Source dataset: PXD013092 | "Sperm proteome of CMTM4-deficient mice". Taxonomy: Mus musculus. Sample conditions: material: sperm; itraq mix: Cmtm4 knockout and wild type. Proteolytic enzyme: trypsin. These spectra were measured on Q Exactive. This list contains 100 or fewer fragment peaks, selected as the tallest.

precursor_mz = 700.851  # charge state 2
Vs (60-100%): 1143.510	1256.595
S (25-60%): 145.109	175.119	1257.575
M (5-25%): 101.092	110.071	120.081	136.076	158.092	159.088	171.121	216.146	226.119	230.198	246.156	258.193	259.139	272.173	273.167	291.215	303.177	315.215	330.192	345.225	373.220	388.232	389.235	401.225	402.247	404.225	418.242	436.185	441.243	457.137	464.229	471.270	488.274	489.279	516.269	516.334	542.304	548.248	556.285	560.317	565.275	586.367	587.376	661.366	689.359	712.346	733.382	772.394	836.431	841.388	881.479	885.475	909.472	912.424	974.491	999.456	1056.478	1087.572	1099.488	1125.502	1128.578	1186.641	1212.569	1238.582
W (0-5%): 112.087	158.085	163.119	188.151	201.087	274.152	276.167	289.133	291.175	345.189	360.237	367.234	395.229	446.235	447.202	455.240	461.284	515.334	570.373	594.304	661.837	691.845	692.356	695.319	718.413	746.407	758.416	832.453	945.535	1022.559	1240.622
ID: [iTRAQ4plex]-LSGSAEFTGMTR
Est. probability: 0.99
Mods: an iTRAQ 4-plex tag on the N-terminus | Chemical formula: C56[13C]3H97N16[15N]O20S | Calculated monoisotopic mass: 1399.6887 Da | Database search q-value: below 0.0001 | Source protein: Probable leucine--tRNA ligase, mitochondrial (Lars2, Q8VDC0) | Location: 407-418 | Protein's organism: Mus musculus | Precursor neutral mass: 1399.687 Da | Residues whose order the peaks leave open: G9-M10
Labelled peaks: 112.087 immonium R-NH3 | 120.081 immonium F | 145.109 whole tag | 158.092 y1-NH3 | 175.119 y1 | 201.087 internal AE | 230.198 a1 | 258.193 b1 | 259.139 y2-NH3 | 276.167 y2 | 345.225 b2 | 402.247 b3 | 447.202 y4-NH3 | 461.284 a4 | 464.229 y4 | 471.270 b4-H2O | 489.279 b4 | 542.304 b5-H2O | 548.248 y5-NH3 | 560.317 b5 | 565.275 y5 | 661.366 a6 | 689.359 b6 | 691.845 parent-H2O^2 | 695.319 y6-NH3 | 712.346 y6 | 836.431 b7 | 841.388 y7 | 912.424 y8 | 999.456 y9 | 1056.478 y10 | 1125.502 y11-H2O | 1143.510 y11